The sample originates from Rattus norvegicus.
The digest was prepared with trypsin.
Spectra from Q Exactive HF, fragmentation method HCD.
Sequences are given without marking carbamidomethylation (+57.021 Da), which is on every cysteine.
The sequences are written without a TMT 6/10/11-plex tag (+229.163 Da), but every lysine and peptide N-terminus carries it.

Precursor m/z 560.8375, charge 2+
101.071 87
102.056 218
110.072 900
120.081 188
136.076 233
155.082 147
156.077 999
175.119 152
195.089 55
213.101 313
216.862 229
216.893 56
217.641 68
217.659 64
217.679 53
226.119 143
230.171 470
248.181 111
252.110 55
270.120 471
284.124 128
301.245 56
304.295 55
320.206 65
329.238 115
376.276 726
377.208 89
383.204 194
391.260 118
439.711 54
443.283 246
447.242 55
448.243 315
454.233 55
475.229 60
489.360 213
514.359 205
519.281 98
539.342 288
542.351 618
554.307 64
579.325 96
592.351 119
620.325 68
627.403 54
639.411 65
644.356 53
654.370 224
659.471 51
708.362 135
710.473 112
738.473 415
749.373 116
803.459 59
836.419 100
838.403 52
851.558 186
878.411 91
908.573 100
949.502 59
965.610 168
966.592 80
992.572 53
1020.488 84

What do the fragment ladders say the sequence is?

Precursor neutral mass is 1119.660 Da (m/z 560.8375, charge state 2+).

For the y series, read from the C-terminus and start from water plus a proton (19.018):
y1 156.077: +137.059 = H
y2 213.101: +57.024 = G
y3 270.120: +57.019 = G
y4 383.204: +113.084 = L/I
y6 579.325: +196.121 = a gap that fits P + V (order open)
Beyond the last y ion, up to the whole peptide (MH+): 541.34 = a gap that this step does not resolve

Starting from a proton (1.007), the b series reads from the N-terminus:
b1 329.238: +328.231 = V with the terminal +229.16
b2 443.283: +114.045 = N
b3 542.351: +99.068 = V
b4 639.411: +97.060 = P
b5 738.473: +99.062 = V
b6 851.558: +113.085 = L/I
b7 908.573: +57.015 = G
b8 965.610: +57.037 = G
What is left from the last b ion to MH+ less water: 137.05 = H

Result: VNVPVIGGH, 1119.660 Da (calculated). Telling L from I takes more than these masses.

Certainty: 0.99
Peak labels: 156.077 is y1 | 213.101 is y2 | 270.120 is y3 | 383.204 is y4 | 579.325 is y6 | 329.238 is b1 | 443.283 is b2 | 542.351 is b3 | 639.411 is b4 | 738.473 is b5 | 851.558 is b6 | 908.573 is b7 | 965.610 is b8 | 195.089 is y2-H2O | 252.110 is y3-H2O | 301.245 is a1 | 514.359 is a3 | 710.473 is a5 | 110.072 is immonium H | 230.171 is tag ion